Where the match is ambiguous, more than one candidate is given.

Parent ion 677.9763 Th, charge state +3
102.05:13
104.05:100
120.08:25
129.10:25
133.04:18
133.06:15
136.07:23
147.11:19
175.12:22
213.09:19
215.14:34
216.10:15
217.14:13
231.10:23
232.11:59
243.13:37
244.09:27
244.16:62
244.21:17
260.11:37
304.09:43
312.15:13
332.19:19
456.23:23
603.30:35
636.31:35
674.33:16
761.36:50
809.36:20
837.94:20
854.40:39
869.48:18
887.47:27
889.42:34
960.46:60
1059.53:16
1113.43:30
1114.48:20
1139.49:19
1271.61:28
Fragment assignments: 175.12 is y_1; 456.23 is y_4; 603.30 is y_5; 674.33 is y_6; 761.36 is y_7; 889.42 is y_8; 960.46 is y_9; 1059.53 is y_10; 1271.61 is y_12; 636.31 is y_12^2+; 304.09 is b_3; 213.09 is internal PD; 215.14 is internal LT; 216.10 is internal QS; 231.10 is internal TE; 244.09 is internal EN; 312.15 is internal PDV; 102.05 is Imm-E; 104.05 is Imm-M; 120.08 is Imm-F
Matches:
- GDMLTENPDVAQSAFGSHR | 99%
PTMs: none
Molecular formula: C84H130N26O31S
Calculated monoisotopic mass: 2030.9116 Da
Termini: one end was not made by the enzyme
Order not shown by the fragments: G1-M3, L4-N7, P8-D9, G16-H18

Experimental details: Sample from Actinia fragacea. Sample conditions: extract: SDT buffer protein extract, trypsin digest. For digestion, trypsin was used. Which instrument and fragmentation? Q Exactive HF and HCD.